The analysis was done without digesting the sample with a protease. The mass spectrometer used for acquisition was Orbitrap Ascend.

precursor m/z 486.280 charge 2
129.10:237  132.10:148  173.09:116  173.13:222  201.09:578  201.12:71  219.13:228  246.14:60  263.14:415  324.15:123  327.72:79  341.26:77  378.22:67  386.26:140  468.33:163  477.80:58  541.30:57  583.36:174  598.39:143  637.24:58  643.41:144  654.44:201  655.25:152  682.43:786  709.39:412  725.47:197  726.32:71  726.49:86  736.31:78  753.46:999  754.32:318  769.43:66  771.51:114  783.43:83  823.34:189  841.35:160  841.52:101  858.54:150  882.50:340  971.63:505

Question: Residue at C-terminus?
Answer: Alanine, written A.

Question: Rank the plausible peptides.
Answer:
#1 ALRELVAEA, very high, 98%

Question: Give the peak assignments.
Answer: y(2)-H2O = 201.09, b(5) = 583.36, b(6) = 682.43, a(7) = 725.47, b(7) = 753.46, y(7)-H2O = 769.43, b(8) = 882.50

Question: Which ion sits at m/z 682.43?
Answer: Peak at m/z 682.43, assigned b(6): the first 6 residues (ALRELV), charge 1+.